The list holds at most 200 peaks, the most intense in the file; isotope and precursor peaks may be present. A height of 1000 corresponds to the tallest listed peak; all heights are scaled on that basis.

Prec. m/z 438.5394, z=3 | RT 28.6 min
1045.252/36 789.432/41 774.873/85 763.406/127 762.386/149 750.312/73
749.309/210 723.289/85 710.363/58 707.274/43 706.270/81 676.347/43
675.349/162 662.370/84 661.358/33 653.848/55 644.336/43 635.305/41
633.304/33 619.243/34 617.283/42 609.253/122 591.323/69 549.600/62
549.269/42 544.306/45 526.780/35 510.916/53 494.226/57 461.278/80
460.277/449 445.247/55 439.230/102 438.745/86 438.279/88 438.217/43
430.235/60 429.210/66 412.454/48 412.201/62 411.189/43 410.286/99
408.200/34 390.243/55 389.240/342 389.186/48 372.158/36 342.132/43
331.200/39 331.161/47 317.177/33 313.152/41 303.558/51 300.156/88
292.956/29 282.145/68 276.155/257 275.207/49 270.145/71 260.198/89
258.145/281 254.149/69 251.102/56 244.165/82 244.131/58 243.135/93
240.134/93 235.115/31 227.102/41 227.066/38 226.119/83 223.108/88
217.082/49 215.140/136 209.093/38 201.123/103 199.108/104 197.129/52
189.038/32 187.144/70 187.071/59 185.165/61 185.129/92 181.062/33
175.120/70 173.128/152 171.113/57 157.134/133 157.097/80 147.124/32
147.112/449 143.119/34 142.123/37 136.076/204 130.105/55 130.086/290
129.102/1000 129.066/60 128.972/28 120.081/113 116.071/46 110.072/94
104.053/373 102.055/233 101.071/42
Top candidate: DKSYDNMALEK
Reliability: confident
PTMs: none; Chemical formula: C55H88N14O21S; Mass error: -0.4 ppm; Explained intensity: 47%; Bond coverage: 9 of 10; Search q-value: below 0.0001; Protein: Sodium-coupled monocarboxylate transporter 2 (SLC5A12, A7MBD8); Species: Bos taurus; Order taken from the database: D1-K2
Assignments:
102.06  imm E
104.05  imm M
129.10  y1-H2O
130.09  y1-NH3
130.11  y1-H2O 13C
136.08  imm Y
147.11  y1
226.12  b2-H2O
227.10  b2-NH3
244.13  b2
258.15  y2-H2O
276.16  y2
313.15  b3-H2O
331.16  b3
389.24  y3
390.24  y3 13C
460.28  y4
461.28  y4 13C
494.23  b4
591.32  y5
609.25  b5
706.27  b6-NH3
707.27  b6-NH3 13C
723.29  b6

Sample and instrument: Source organism: Bos taurus. Sample conditions: strain: German Holstein; material: kidney cortex and medulla; medium: total mixed ration, 15% crude protein. The proteins underwent trypsin digestion. Recorded on Q Exactive HF.